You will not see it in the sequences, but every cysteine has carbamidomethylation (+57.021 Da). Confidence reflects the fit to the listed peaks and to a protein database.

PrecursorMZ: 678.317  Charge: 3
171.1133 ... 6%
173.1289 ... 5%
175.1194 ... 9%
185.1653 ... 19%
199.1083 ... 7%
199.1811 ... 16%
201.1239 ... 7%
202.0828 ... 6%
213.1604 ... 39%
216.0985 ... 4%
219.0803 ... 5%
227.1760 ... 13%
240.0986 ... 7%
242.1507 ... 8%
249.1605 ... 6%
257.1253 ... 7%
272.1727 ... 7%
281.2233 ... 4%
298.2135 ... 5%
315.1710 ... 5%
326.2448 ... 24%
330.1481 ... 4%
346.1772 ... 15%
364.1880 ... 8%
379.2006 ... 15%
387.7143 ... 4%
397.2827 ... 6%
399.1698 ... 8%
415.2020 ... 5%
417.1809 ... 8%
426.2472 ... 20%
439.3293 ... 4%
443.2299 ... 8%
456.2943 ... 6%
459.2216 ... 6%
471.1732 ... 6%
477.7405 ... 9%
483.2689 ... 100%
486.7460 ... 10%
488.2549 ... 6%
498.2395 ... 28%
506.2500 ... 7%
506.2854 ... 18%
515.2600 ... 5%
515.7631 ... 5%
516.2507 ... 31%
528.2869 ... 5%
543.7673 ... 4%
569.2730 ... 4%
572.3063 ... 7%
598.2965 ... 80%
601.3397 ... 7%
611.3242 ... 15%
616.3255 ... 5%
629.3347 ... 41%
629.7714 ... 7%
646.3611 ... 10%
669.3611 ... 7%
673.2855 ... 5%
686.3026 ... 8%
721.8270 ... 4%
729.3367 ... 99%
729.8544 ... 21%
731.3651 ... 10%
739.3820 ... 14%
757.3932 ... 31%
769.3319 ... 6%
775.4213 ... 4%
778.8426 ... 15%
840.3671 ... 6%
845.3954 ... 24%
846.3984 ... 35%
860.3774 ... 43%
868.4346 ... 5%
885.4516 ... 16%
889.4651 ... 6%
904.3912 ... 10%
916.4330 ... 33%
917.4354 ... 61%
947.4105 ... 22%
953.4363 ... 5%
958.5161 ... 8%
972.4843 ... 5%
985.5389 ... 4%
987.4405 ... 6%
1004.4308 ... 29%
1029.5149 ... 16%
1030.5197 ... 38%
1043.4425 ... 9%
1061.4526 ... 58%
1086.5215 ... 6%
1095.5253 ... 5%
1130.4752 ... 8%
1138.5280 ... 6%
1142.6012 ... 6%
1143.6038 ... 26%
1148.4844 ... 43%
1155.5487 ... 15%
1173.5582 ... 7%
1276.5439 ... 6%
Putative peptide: TPMSVLQQSGGSMMDGPGPR - high, 95% or PTMSVLQQSGGSMMDGPGPR - very low, 5%
These differ by one swap of neighbours.
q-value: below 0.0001
Precursor neutral mass: 2031.929 Da
Fragment matches (best match): 175.1194 [y_1], 272.1727 [y_2], 426.2472 [y_4], 483.2689 [y_5], 598.2965 [y_6], 729.3367 [y_7], 860.3774 [y_8], 947.4105 [y_9], 1004.4308 [y_10], 1061.4526 [y_11], 1148.4844 [y_12], 1276.5439 [y_13], 199.1083 [b_2], 330.1481 [b_3], 417.1809 [b_4], 516.2507 [b_5], 629.3347 [b_6], 757.3932 [b_7], 885.4516 [b_8], 972.4843 [b_9], 1029.5149 [b_10], 1086.5215 [b_11], 1173.5582 [b_12], 1043.4425 [y_11-18], 1130.4752 [y_12-18], 629.7714 [y_13-18^2], 399.1698 [b_4-18], 498.2395 [b_5-18], 611.3242 [b_6-18], 739.3820 [b_7-18], 1155.5487 [b_12-18], 171.1133 [a_2], 488.2549 [a_5], 601.3397 [a_6], 185.1653 [VL-28 internal], 202.0828 [SGG internal], 213.1604 [VL internal], 216.0985 [QS internal], 219.0803 [MS internal], 242.1507 [LQ internal], 257.1253 [QQ internal], 415.2020 [PMSV internal], 528.2869 [PMSVL internal]

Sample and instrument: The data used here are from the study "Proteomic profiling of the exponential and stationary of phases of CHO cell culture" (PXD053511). This one is from Cricetulus griseus. Cells treated briefly with cycloheximide, pelleted, RIPA lysis with sonication, semi-automated SP3 tryptic digestion; nano-LC C18 (50 cm PepMap) 140 min gradient, Orbitrap Eclipse positive-mode DDA with HCD, Orbitrap MS2. Conditions of this sample: strain: CHO-K1GS (non-antibody producing); material: cell pellet; medium: CD FortiCHO with 4 mM L-glutamine; treatment: cycloheximide before harvest; dose: 100 µg/ml for 5 min; time: 96 h (exponential phase). The proteins underwent trypsin digestion. Mass spectrometer Orbitrap Eclipse, fragmentation HCD.